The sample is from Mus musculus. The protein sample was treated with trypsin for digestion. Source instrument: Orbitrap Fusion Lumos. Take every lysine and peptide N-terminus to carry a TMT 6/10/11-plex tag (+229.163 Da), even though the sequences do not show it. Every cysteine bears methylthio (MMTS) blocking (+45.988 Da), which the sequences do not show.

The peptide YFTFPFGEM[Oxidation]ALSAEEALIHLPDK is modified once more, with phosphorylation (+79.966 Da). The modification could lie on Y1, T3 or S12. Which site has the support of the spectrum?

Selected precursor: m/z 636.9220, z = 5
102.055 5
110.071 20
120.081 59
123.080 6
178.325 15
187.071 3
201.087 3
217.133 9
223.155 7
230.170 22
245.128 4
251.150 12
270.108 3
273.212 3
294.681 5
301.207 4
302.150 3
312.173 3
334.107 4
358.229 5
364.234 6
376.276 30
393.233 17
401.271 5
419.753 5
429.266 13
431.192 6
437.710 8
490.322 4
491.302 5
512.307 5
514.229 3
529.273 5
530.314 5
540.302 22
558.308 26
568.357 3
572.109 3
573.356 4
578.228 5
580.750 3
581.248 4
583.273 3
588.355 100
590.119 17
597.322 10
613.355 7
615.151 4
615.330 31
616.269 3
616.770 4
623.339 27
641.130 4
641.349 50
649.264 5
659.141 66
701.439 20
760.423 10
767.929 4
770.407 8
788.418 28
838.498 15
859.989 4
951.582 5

The modification must be on S12, not on T3, to fit b_3+ at 641.349 and b_4+ at 788.418. ion(s): b_2+ at 540.302, b_3+ at 641.349 and b_4+ at 788.418 | fits: S12 | does not fit: Y1. The modification is assigned to S12: YFTFPFGEM[Oxidation]ALS[Phospho]AEEALIHLPDK.

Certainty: firm
Labelled peaks: y_1+ = 376.276, y_2+ = 491.302, y_3+ = 588.355, y_3++ = 294.681, y_4+ = 701.439, y_5+ = 838.498, y_5++ = 419.753, y_6+ = 951.582, y_8++ = 568.357, b_1+ = 393.233, b_2+ = 540.302, b_3+ = 641.349, b_4+ = 788.418, b_3-H2O+ = 623.339, b_4-H2O+ = 770.407, a_2+ = 512.307, a_3+ = 613.355, a_4+ = 760.423, internal GE = 187.071, internal AE = 201.087, internal FP-CO = 217.133, internal IH-CO = 223.155, internal FP = 245.128, internal IH = 251.150, internal PFG = 302.150, internal GEM[Oxidation] = 334.107, internal LIH = 364.234, internal PFGE = 431.192, internal PFGEM[Oxidation] = 578.228, internal PFGEM[Oxidation]A = 649.264, immonium E = 102.055, immonium H = 110.071, immonium F = 120.081, tag ion = 230.170